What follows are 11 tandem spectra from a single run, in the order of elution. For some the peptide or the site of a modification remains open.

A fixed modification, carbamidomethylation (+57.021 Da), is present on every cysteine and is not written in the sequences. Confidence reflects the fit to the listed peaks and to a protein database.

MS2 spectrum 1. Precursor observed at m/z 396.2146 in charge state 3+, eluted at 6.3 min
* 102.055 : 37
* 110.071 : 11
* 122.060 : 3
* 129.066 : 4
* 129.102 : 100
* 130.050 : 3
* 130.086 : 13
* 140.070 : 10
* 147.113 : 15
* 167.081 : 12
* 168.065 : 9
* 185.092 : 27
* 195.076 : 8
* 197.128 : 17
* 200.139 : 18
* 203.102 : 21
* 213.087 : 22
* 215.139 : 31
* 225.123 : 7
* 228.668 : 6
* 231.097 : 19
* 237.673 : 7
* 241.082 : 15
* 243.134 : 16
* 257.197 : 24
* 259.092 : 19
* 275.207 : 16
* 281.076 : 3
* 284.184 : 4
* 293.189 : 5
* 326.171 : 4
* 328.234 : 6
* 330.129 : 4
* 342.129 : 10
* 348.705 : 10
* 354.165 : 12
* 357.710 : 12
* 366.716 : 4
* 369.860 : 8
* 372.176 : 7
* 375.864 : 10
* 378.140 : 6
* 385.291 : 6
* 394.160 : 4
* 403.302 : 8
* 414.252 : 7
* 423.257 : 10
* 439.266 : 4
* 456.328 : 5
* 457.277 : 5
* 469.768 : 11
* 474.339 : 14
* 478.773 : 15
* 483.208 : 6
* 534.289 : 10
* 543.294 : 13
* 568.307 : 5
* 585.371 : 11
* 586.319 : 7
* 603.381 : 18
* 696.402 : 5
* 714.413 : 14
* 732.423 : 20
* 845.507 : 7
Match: TEE[-18.0106]LEEAKKK
Reliability: likely, 75%
Other possibilities: TE[-18.0106]ELEEAKKK (unlikely, 5%); TEELE[-18.0106]EAKKK (unlikely, 5%); something else (unlikely, 15%)
The doubt is over which residue is modified.
Precursor neutral mass: 1185.622 Da
Identified fragments, assuming the first: 129.102 is y1-H2O, 102.055 is immonium E, 257.197 is y2-H2O, 213.087 is b2-H2O, 203.102 is a2, 732.423 is y6, 231.097 is b2, 603.381 is y5, 275.207 is y2, 147.113 is y1, 478.773 is y8^2, 474.339 is y4, 714.413 is y6-H2O, 130.086 is y1-NH3, 543.294 is y9^2, 354.165 is int EE[-18.0106]L, 357.710 is y6-H2O^2, 585.371 is y5-H2O, 469.768 is y8-H2O^2, 342.129 is b3, 534.289 is y9-H2O^2, 423.257 is y7^2, 403.302 is y3, 237.673 is y4^2, 414.252 is y7-H2O^2, 372.176 is int LEE, 845.507 is y7, 328.234 is int AKK, 483.208 is int EE[-18.0106]LE, 385.291 is y3-H2O, 457.277 is int EAKK, 456.328 is y4-H2O, 293.189 is y5-H2O^2, 330.129 is int EEA, 366.716 is y6^2

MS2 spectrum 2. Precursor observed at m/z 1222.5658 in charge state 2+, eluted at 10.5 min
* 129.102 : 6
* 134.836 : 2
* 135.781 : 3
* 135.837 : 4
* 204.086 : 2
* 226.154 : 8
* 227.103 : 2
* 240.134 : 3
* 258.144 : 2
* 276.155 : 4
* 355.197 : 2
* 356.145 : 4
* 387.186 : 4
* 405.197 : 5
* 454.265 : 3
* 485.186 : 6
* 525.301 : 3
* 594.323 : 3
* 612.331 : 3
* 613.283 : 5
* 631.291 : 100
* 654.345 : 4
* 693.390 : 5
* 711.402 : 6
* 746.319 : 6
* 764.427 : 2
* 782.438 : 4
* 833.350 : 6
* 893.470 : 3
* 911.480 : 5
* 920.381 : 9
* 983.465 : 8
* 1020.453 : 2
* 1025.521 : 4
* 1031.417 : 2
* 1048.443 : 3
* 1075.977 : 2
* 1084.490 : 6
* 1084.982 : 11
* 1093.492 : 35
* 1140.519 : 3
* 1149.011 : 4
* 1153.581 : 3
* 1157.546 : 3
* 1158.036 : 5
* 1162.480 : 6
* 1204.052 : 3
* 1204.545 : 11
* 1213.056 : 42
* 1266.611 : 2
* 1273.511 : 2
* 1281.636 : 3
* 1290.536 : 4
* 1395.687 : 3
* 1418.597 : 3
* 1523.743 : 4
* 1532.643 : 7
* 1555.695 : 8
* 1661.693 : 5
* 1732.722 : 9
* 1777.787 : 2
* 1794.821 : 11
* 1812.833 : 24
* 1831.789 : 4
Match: EKPKEVAENQQNQSSDPEEEK at M+1
Reliability: confident, 99%
Other possibilities: none
Intensity explained: 88%
Bonds covered: 18 of 20
Precursor neutral mass: 2443.117 Da (M+1 peak)
Identified fragments: 631.291 is y5, 1213.056 is precursor-H2O^2, 1093.492 is y19^2, 1812.833 is b16, 1084.982 is y19-NH3^2, 1794.821 is b16-H2O, 1732.722 is y15, 920.381 is y8, 226.154 is int KP, 1532.643 is y13, 1162.480 is y10, 1084.490 is b19^2, 746.319 is y6, 485.186 is int PEEE, 711.402 is b6, 129.102 is y1-H2O, 833.350 is y7, 693.390 is b6-H2O, 613.283 is y5-H2O, 405.197 is y3, 911.480 is b8, 1661.693 is y14, 387.186 is y3-H2O, 1149.011 is b20^2, 356.145 is int PEE, 276.155 is y2, 782.438 is b7, 1523.743 is b13, 1290.536 is y11, 654.345 is int PKEVAE, 1025.521 is b9, 1831.789 is y16, 1281.636 is b11, 454.265 is int PKEV, 594.323 is b5-H2O, 1153.581 is b10, 240.134 is b2-H2O, 1157.546 is y20^2, 525.301 is int PKEVA, 1395.687 is b12, 1048.443 is y9, 612.331 is b5, 893.470 is b8-H2O, 1418.597 is y12, 355.197 is b3, 1075.977 is b19-NH3^2, 258.144 is b2, 1031.417 is y9-NH3, 764.427 is b7-H2O, 227.103 is int PE, 1273.511 is y11-NH3

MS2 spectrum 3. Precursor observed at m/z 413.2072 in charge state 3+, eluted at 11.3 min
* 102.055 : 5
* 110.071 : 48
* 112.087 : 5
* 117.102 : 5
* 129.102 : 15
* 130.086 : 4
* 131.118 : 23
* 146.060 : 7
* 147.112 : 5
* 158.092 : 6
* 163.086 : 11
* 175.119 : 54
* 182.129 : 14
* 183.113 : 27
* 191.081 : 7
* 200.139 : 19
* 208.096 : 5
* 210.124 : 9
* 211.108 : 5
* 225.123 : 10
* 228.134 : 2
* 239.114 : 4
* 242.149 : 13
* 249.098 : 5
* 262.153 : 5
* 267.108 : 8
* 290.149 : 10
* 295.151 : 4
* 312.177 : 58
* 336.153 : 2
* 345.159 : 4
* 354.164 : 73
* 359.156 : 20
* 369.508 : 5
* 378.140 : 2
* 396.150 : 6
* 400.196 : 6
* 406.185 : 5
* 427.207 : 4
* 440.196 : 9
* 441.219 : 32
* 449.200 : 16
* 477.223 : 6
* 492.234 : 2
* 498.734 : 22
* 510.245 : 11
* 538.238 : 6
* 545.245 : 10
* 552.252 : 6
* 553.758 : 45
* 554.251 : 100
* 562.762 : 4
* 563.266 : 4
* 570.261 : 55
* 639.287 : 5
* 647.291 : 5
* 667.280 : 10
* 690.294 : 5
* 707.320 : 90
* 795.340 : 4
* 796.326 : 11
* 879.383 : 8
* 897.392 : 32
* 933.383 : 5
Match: IQVW[+3.9949]HEEHR
Reliability: probable, 90%
Other possibilities: none
Intensity explained: 76%
Bonds covered: 8 of 8
Precursor neutral mass: 1236.600 Da
Identified fragments: 554.251 is y8-NH3^2, 707.320 is y5, 354.164 is y5^2, 312.177 is y2, 570.261 is y4, 175.119 is y1, 110.071 is immonium H, 553.758 is y8-H2O^2, 897.392 is y6, 441.219 is y3, 498.734 is y7^2, 200.139 is int QV-CO, 449.200 is y6^2, 242.149 is b2, 225.123 is b2-NH3, 290.149 is int VW[+3.9949], 440.196 is y6-H2O^2, 267.108 is int HE, 879.383 is y6-H2O, 158.092 is y1-NH3, 396.150 is int HEE, 552.252 is y4-H2O, 262.153 is int VW[+3.9949]-CO, 112.087 is immonium R-NH3, 102.055 is immonium E, 249.098 is int HE-H2O, 690.294 is y5-NH3, 427.207 is int VW[+3.9949]H, 563.266 is y8^2 13C, 239.114 is int HE-CO, 562.762 is y8^2, 345.159 is y5-H2O^2, 295.151 is y2-NH3, 378.140 is int HEE-H2O, 228.134 is int QV

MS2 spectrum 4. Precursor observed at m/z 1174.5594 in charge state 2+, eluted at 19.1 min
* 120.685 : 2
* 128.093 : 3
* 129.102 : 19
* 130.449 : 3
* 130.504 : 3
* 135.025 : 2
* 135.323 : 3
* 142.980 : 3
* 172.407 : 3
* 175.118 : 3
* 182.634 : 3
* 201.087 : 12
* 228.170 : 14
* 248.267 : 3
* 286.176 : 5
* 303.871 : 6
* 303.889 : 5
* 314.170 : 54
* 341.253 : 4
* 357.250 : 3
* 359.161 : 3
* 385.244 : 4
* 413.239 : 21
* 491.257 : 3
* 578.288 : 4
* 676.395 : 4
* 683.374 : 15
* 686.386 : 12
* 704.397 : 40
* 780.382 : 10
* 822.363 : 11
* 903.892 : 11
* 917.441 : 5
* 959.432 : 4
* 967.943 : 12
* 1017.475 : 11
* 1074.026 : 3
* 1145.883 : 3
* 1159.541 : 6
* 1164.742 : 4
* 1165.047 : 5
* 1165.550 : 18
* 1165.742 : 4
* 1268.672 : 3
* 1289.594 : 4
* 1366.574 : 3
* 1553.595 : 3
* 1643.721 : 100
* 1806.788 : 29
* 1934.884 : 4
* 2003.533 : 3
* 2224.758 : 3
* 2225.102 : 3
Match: AEIVKYPEEENQHTTSTQSR at M+1
Reliability: confident, 99%
Other possibilities: none
Intensity explained: 77%
Bonds covered: 11 of 19
Precursor neutral mass: 2347.104 Da (M+1 peak)
Identified fragments: 1643.721 is y14, 314.170 is b3, 704.397 is b6, 1806.788 is y15, 413.239 is b4, 1165.550 is precursor-NH3^2, 228.170 is int VK, 686.386 is b6-H2O, 967.943 is y16^2, 201.087 is b2, 1017.475 is y17^2, 903.892 is y15^2, 822.363 is y14^2, 780.382 is y7, 1159.541 is y10, 1165.047 is precursor-H2O^2, 917.441 is y8, 286.176 is a3, 385.244 is a4, 1934.884 is y16, 578.288 is y5, 341.253 is int IVK, 959.432 is y16-NH3^2, 1074.026 is y18^2, 491.257 is y4, 175.118 is y1

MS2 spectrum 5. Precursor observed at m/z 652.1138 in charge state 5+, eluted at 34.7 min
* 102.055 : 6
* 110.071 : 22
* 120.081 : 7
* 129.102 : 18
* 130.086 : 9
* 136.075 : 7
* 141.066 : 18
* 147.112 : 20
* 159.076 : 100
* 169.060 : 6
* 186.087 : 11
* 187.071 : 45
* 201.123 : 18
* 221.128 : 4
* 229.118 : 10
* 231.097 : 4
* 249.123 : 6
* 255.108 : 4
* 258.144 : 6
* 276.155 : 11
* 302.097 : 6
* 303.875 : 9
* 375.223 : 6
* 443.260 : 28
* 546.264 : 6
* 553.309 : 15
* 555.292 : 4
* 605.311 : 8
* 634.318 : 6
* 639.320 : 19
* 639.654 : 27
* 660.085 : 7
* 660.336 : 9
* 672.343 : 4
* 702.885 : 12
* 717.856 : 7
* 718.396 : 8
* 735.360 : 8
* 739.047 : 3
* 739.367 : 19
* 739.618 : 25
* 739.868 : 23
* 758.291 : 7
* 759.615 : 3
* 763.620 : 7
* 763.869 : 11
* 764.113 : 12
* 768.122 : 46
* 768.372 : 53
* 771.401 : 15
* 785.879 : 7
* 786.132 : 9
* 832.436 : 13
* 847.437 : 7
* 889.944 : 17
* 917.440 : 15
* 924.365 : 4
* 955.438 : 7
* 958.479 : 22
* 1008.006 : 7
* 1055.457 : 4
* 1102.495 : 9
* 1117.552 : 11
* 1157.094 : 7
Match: DADSTEHSTPSLVHDFRPSSNKELTEVEK at M+1
Reliability: confident, 99%
Other possibilities: none
Intensity explained: 51%
Bonds covered: 14 of 28
Precursor neutral mass: 3255.533 Da (M+1 peak)
Identified fragments: 159.076 is a2, 187.071 is b2, 639.654 is y16^3 13C, 958.479 is y16^2, 110.071 is immonium H, 147.112 is y1, 639.320 is y16^3, 201.123 is int SL, 129.102 is y1-H2O, 889.944 is y15^2, 771.401 is y20^3, 832.436 is y14^2, 276.155 is y2, 229.118 is int EV, 130.086 is y1-NH3, 718.396 is y6, 605.311 is y5, 1008.006 is y17^2, 120.081 is immonium F, 847.437 is y7, 375.223 is y3, 302.097 is b3, 169.060 is b2-H2O, 258.144 is y2-H2O, 102.055 is immonium E, 555.292 is y14^3, 672.343 is y17^3, 231.097 is int TE, 739.047 is y19^3

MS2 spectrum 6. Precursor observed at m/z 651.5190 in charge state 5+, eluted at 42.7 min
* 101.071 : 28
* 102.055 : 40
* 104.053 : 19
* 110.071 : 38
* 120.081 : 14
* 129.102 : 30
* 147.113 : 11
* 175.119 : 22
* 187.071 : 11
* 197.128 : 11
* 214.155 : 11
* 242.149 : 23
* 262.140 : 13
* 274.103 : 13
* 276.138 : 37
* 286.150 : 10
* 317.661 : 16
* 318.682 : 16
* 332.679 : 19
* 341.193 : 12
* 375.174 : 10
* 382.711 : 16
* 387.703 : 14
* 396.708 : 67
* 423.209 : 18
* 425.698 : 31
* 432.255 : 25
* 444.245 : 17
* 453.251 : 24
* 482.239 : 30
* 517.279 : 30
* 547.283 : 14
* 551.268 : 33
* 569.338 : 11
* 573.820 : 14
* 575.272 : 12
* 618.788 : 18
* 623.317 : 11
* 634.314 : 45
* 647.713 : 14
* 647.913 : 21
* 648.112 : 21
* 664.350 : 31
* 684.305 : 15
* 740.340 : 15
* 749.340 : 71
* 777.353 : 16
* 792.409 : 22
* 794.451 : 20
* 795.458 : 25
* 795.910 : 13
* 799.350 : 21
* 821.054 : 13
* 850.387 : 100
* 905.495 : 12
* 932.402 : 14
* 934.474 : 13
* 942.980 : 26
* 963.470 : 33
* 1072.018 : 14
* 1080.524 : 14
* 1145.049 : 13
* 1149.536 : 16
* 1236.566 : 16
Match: ERHQLQLQLLEHETEMSGELTDSDKER at M+2
Reliability: confident, 99%
Other possibilities: none
Intensity explained: 84%
Bonds covered: 21 of 26
Precursor neutral mass: 3252.559 Da (M+2 peak)
Identified fragments: 850.387 is y7, 749.340 is y6, 396.708 is b6^2, 634.314 is y5, 102.055 is a1, 110.071 is immonium H, 276.138 is b4^2, 963.470 is y8, 551.268 is b4, 664.350 is b5, 425.698 is y7^2, 517.279 is b8^2, 482.239 is y8^2, 101.071 is immonium Q, 942.980 is b15^2, 432.255 is y3, 453.251 is b7^2, 242.149 is int QL, 175.119 is y1, 792.409 is b6, 799.350 is y14^2, 648.112 is precursor-NH3^5 13C2, 647.913 is precursor-NH3^5 13C, 104.053 is immonium M, 332.679 is b5^2, 423.209 is b3, 618.788 is y11^2, 444.245 is b7-H2O^2, 1236.566 is y11, 317.661 is y5^2, 1149.536 is y10, 684.305 is y12^2, 740.340 is y19^3, 547.283 is y4, 387.703 is b6-H2O^2, 932.402 is y16^2, 1072.018 is b18-NH3^2, 1080.524 is b18^2, 573.820 is b9^2, 647.713 is precursor-NH3^5, 274.103 is int SGE, 934.474 is b15-NH3^2, 1145.049 is b19^2, 905.495 is b7, 575.272 is y10^2, 187.071 is int GE, 214.155 is int QL-CO, 375.174 is y6^2, 286.150 is b2

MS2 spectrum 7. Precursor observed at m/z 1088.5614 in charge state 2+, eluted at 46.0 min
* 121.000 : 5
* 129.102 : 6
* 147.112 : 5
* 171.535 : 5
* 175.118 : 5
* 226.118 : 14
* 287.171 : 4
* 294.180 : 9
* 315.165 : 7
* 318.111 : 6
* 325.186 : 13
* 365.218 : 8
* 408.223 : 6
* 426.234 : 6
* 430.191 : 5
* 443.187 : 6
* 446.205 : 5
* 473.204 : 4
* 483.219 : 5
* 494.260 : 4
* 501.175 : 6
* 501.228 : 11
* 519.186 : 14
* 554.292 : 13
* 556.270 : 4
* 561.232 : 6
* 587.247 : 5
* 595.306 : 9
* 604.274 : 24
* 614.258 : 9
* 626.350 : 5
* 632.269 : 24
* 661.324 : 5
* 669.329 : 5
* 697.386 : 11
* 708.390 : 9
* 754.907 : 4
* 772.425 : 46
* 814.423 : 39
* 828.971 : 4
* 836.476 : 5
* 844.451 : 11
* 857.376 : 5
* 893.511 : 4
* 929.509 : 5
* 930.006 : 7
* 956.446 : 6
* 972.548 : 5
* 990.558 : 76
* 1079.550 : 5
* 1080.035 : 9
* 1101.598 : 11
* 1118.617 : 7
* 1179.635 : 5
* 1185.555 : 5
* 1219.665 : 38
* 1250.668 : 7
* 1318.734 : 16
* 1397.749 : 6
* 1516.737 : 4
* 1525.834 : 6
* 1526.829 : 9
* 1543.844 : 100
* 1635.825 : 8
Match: MADSGGLPQVTQPGKLTEAFK at M+1
Reliability: confident, 99%
Other possibilities: none
Intensity explained: 74%
Bonds covered: 14 of 20
Precursor neutral mass: 2175.108 Da (M+1 peak)
Identified fragments: 1543.844 is y14, 990.558 is y9, 772.425 is y14^2, 1219.665 is y11, 604.274 is a7, 632.269 is b7, 1318.734 is y12, 226.118 is int PQ, 519.186 is b6, 554.292 is int PQVTQ, 325.186 is int PQV, 1101.598 is y10-NH3, 614.258 is b7-H2O, 294.180 is y2, 708.390 is y6, 595.306 is y5, 1526.829 is y14-NH3, 365.218 is y3, 930.006 is y18^2 13C, 1118.617 is y10, 315.165 is int SGGL, 318.111 is b3, 956.446 is b10, 426.234 is int PQVT, 129.102 is y1-H2O, 1525.834 is y14-H2O, 501.175 is b6-H2O, 147.112 is y1, 929.509 is y18^2, 1079.550 is precursor-NH3^2, 626.350 is int PGKLTE, 972.548 is y9-H2O, 857.376 is b9, 1185.555 is b12, 828.971 is y15^2, 893.511 is y8, 494.260 is y4

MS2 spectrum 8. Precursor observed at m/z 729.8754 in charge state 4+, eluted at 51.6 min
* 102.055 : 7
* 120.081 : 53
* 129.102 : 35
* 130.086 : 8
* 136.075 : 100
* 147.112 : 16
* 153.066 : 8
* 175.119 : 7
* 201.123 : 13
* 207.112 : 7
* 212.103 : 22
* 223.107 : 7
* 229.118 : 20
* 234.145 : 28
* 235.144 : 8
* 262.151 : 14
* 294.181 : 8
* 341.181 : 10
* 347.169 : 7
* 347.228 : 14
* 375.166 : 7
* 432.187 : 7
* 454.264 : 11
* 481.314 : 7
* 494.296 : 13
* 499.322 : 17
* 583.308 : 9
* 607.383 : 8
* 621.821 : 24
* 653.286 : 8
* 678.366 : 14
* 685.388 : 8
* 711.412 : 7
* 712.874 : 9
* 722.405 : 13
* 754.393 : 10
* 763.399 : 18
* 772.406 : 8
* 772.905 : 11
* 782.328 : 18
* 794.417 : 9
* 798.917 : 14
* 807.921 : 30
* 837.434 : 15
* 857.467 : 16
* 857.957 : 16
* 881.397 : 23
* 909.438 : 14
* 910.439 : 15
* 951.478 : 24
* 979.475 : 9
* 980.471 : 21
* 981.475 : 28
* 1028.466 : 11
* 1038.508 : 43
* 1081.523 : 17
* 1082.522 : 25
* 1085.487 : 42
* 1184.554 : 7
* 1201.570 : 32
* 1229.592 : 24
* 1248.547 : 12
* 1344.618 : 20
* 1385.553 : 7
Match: KEKIPLQM[+15.9949]EELSTAVYSNDDLFISK at M+2
Reliability: probable, 95%
Other possibilities: none
Intensity explained: 55%
Bonds covered: 15 of 24
Precursor neutral mass: 2915.472 Da (M+2 peak)
Identified fragments: 136.075 is immonium Y, 120.081 is immonium F, 1038.508 is y9, 129.102 is y1-H2O, 1201.570 is y10, 807.921 is b14^2, 234.145 is y2, 621.821 is b10^2, 951.478 is y8, 229.118 is int DL, 763.399 is b13-H2O^2, 499.322 is b4, 147.112 is y1, 837.434 is y7, 678.366 is b11^2, 347.228 is y3, 798.917 is b14-H2O^2, 494.296 is y4, 201.123 is int LS, 722.405 is y6, 772.905 is b13^2 13C, 712.874 is b12-H2O^2, 130.086 is y1-NH3, 772.406 is b13^2, 607.383 is y5, 481.314 is b4-H2O, 102.055 is immonium E, 1184.554 is y10-NH3

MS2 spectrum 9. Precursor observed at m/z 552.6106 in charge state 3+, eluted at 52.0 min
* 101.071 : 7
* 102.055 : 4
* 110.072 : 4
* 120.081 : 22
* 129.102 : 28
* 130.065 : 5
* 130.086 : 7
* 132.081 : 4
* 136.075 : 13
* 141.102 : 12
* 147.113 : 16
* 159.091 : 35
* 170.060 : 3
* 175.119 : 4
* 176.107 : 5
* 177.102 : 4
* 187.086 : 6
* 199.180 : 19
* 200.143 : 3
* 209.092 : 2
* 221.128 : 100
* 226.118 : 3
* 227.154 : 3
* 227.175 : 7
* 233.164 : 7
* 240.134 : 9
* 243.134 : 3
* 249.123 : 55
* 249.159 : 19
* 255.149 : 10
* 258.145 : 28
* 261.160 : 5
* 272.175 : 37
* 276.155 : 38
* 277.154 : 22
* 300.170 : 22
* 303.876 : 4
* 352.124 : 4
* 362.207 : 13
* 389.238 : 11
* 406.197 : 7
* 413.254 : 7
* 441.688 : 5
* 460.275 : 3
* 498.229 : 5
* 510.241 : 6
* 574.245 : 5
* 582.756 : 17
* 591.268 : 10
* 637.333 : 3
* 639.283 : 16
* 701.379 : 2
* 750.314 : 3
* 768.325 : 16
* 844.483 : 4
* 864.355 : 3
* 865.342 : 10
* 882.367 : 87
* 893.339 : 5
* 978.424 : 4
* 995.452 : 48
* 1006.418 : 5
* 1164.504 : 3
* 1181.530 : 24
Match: TFLIWINEED[-18.0106]HTR
Reliability: likely, 70%
Other possibilities: TFLIWINEEDHT[-18.0106]R (unlikely, 20%); something else (unlikely, 10%)
The doubt is over which residue is modified.
Precursor neutral mass: 1654.810 Da
Identified fragments, assuming the first: 221.128 is a2, 882.367 is y7, 249.123 is b2, 995.452 is y8, 272.175 is int IW-CO, 159.091 is immonium W, 1181.530 is y9, 120.081 is immonium F, 300.170 is int IW, 199.180 is int LI-CO, 582.756 is y9-NH3^2, 768.325 is y6, 639.283 is y5, 362.207 is b3, 865.342 is y7-NH3, 591.268 is y9^2, 227.175 is int LI, 413.254 is int LIW, 233.164 is int FL-CO, 510.241 is y4, 498.229 is y8^2, 441.688 is y7^2, 261.160 is int FL, 175.119 is y1, 102.055 is immonium E, 110.072 is immonium H, 978.424 is y8-NH3, 864.355 is y7-H2O, 750.314 is y6-H2O, 1164.504 is y9-NH3

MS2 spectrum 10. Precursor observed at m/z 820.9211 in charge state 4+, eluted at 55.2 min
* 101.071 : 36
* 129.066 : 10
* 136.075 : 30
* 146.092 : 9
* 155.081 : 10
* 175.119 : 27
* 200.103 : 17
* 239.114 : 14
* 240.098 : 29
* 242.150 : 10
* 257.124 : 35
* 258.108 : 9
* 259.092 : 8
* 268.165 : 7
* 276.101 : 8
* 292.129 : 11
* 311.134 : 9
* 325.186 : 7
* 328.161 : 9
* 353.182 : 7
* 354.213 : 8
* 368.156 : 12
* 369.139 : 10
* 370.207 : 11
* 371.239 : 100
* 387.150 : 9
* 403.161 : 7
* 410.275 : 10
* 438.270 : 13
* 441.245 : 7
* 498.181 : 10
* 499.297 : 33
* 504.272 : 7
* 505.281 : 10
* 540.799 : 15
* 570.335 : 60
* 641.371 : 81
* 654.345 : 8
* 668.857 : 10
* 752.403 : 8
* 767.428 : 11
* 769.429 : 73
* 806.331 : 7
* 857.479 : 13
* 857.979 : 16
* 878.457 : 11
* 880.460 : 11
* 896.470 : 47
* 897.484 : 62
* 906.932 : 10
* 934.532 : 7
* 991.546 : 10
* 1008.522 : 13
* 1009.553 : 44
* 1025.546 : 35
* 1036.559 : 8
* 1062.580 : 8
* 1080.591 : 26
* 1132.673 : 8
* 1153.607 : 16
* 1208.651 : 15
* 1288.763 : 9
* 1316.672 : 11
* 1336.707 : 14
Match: GPLGLTDLELAQQLQQEEYQQQQAAQPVR at M+1
Reliability: confident, 99%
Other possibilities: none
Intensity explained: 84%
Bonds covered: 21 of 28
Precursor neutral mass: 3279.655 Da (M+1 peak)
Identified fragments: 371.239 is y3, 641.371 is y6, 769.429 is y7, 897.484 is y8, 570.335 is y5, 896.470 is b9, 1009.553 is b10, 101.071 is immonium Q, 1025.546 is y9, 257.124 is int QQ, 499.297 is y4, 136.075 is immonium Y, 240.098 is int QE-H2O, 175.119 is y1, 1080.591 is b11, 200.103 is int AQ, 1153.607 is y10, 1208.651 is b12, 1336.707 is b13, 1008.522 is y9-NH3, 438.270 is b5, 878.457 is b9-H2O, 1316.672 is y11, 292.129 is int YQ, 880.460 is y8-NH3, 767.428 is b8, 370.207 is int QQL, 410.275 is a5, 369.139 is int QEE-H2O, 155.081 is b2, 906.932 is y15-H2O^2, 991.546 is b10-H2O, 242.150 is int QL, 328.161 is int AQQ, 258.108 is int QE, 387.150 is int QEE, 654.345 is b7, 1062.580 is b11-H2O, 354.213 is y3-NH3, 259.092 is int EE, 752.403 is y7-NH3, 441.245 is int LAQQ, 325.186 is b4, 268.165 is b3

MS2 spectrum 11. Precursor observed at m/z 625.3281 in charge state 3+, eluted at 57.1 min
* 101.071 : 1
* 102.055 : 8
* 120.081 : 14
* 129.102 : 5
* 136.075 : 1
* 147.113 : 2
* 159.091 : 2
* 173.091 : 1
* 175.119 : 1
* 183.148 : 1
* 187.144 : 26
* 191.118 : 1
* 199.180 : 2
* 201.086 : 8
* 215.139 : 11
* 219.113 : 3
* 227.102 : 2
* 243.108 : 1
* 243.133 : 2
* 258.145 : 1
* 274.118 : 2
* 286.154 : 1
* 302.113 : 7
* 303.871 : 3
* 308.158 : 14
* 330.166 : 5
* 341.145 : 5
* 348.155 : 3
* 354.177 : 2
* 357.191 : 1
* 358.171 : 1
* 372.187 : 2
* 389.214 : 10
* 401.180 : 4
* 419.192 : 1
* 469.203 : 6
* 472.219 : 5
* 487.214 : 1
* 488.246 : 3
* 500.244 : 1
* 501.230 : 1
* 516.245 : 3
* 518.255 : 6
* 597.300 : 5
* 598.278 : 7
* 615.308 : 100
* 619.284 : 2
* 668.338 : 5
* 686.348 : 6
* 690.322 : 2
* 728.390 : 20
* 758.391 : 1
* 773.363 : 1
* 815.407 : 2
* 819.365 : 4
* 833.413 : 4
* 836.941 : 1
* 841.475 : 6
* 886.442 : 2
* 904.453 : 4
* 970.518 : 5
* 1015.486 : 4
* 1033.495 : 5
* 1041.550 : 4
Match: TIDWVAFAEIIPQ[+0.9840]NQK
Reliability: probable, 90%
Other possibilities: none
Intensity explained: 94%
Bonds covered: 13 of 15
Precursor neutral mass: 1872.962 Da
Identified fragments: 615.308 is b5, 187.144 is a2, 728.390 is y6, 120.081 is immonium F, 308.158 is y5^2, 215.139 is b2, 389.214 is y3, 102.055 is immonium E, 201.086 is int AE, 598.278 is y5-NH3, 302.113 is int DW, 469.203 is int PQ[+0.9840]NQ, 686.348 is b6, 518.255 is y4, 841.475 is y7, 597.300 is b5-H2O, 341.145 is int PQ[+0.9840]N, 472.219 is int DWVA, 129.102 is y1-H2O, 668.338 is b6-H2O, 1033.495 is b9, 330.166 is b3, 970.518 is y8, 401.180 is int DWV, 833.413 is b7, 1041.550 is y9, 1015.486 is b9-H2O, 904.453 is b8, 219.113 is int AF, 348.155 is int FAE, 516.245 is b4, 488.246 is a4, 815.407 is b7-H2O, 159.091 is immonium W, 372.187 is y3-NH3, 886.442 is b8-H2O, 274.118 is int DW-CO, 147.113 is y1, 243.133 is int EI, 227.102 is int PQ[+0.9840], 357.191 is int WVA, 101.071 is immonium Q, 258.145 is y2-NH3, 191.118 is int AF-CO, 419.192 is int AFAE, 286.154 is int WV, 501.230 is y4-NH3, 173.091 is int AE-CO, 243.108 is int NQ, 500.244 is y4-H2O

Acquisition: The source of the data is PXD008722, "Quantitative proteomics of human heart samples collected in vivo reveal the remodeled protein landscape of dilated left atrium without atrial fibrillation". Sample species: Homo sapiens. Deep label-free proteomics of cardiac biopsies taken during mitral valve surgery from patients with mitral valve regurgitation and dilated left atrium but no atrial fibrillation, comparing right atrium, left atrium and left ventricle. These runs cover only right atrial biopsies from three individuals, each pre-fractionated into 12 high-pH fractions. Sample details: material: right atrium biopsy; clinical group: mitral valve regurgitation; fraction: 2. The digesting enzyme was trypsin. Tandem mass spectra were obtained on Q Exactive by means of HCD fragmentation.